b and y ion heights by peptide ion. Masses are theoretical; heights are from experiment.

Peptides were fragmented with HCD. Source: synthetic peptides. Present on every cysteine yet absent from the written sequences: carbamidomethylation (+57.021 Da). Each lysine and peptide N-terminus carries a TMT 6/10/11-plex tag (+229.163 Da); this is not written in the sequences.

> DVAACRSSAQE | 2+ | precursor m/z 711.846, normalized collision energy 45
148.060	5	y1
276.119	8	y2
345.197	100	b1
347.156	3	y3
444.266	39	b2
451.739	12	b6++
495.255	3	b7++
515.303	72	b3
538.771	6	b8++
574.290	5	b9++
586.340	69	b4
638.319	4	b10++
677.321	5	y6
746.370	17	b5
837.352	4	y7
902.472	1	b6
908.389	5	y8
979.426	11	y9
1078.495	32	y10

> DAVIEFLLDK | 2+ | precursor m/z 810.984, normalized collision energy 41
345.197	100	b1
376.276	68	y1
416.234	49	b2
491.303	18	y2
497.295	2	y6++
515.303	50	b3
604.387	16	y3
628.387	22	b4
717.471	9	y4
757.429	34	b5
864.539	10	y5
904.498	20	b6
993.582	7	y6
1017.582	8	b7
1106.666	5	y7
1130.666	2	b8
1245.693	3	b9
1276.771	5	y9

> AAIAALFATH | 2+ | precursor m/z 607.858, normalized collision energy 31
156.077	100	y1
257.124	46	y2
301.207	4	b1
328.162	16	y3
372.244	6	b2
475.230	8	y4
485.328	11	b3
556.366	15	b4
588.314	2	y5
627.403	42	b5
730.388	1	y7
740.487	54	b6
887.555	22	b7
958.592	22	b8
1059.640	16	b9

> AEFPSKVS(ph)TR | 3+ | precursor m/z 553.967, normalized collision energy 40
175.119	92	y1
276.167	32	y2
301.207	35	b1
430.250	100	b2
559.834	70	b6++
577.318	73	b3
609.368	11	b7++
674.371	3	b4
761.403	5	b5
1230.645	4	y8

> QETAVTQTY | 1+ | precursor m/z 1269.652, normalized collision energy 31
358.229	28	b1
487.271	46	b2
588.319	49	b3
659.356	100	b4
758.425	81	b5
859.472	31	b6
987.531	14	b7
1088.578	5	b8

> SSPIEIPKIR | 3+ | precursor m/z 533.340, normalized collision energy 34
175.119	21	y1
288.203	2	y2
317.202	6	b1
371.760	16	y4++
404.234	12	b2
428.303	100	y5++
492.824	1	y6++
501.287	2	b3
597.892	13	y8++
614.371	12	b4
641.408	10	y9++
655.908	13	b8++
712.450	14	b9++
742.514	14	y4
743.414	46	b5
855.598	2	y5
856.498	5	b6
984.640	2	y6

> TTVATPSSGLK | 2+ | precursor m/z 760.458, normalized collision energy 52
331.218	88	b1
376.276	38	y1
432.266	100	b2
489.360	7	y2
531.334	45	b3
546.381	8	y3
602.371	25	b4
633.413	6	y4
703.419	4	b5
720.445	4	y5
817.498	5	y6

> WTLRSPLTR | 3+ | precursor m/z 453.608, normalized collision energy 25
175.119	60	y1
393.745	80	b4++
437.261	40	b5++
486.303	60	y4
517.297	40	b2
542.329	60	b7++
573.336	60	y5
592.853	100	b8++

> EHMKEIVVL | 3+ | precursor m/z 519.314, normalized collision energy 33
132.102	9	y1
231.170	19	y2
248.639	4	b2++
314.160	3	b3++
359.213	3	b1
492.789	10	b4++
496.272	10	b2
557.310	63	b5++
613.852	93	b6++
663.386	100	b7++
712.920	16	b8++

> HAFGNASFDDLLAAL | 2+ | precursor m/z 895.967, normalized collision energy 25
203.139	2	y2
274.176	1	y3
387.260	1	y4
438.266	2	b2
457.738	2	b7++
531.272	1	b8++
585.335	1	b3
588.785	5	b9++
646.299	100	b10++
702.841	99	b11++
756.399	1	b5
759.383	51	b12++
794.901	41	b13++
827.436	3	b6
830.420	10	b14++
914.468	2	b7
1061.537	2	b8
1176.564	2	b9
1291.590	3	b10
1404.675	4	b11
1517.759	1	b12